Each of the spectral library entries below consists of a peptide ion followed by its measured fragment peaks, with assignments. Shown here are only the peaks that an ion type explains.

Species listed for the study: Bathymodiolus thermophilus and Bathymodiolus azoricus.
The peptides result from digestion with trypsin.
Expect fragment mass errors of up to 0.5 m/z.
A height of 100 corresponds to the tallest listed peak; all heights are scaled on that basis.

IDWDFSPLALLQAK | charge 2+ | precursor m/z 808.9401
346.27 8 y3
459.28 29 y4
530.34 17 b4
572.47 27 y5
643.38 20 y6
677.26 36 b5
694.90 56 y12++
746.36 25 b6-H2O
764.32 36 b6
799.83 27 parent-H2O++
853.46 92 y8
940.57 100 y9
974.46 13 b8
1087.62 44 y10
1158.45 29 b10
1202.62 22 y11
1271.51 27 b11
1399.62 9 b12
Assignment confidence: very strong

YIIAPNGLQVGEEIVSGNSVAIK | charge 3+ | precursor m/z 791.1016
331.32 16 y3
631.29 17 y6
688.45 43 y7
701.74 12 y14++
749.24 33 b14++
775.64 36 y8
842.65 97 b8 or b16++
862.18 19 b17-H2O++
874.65 38 y9
956.04 34 y19++
971.71 44 b19++
991.83 20 y20++
1012.12 47 b20-H2O++
1021.06 11 b20++
1047.82 47 b21-H2O++ or y21++
1057.03 20 b21++
1112.98 100 b22++
Assignment confidence: very strong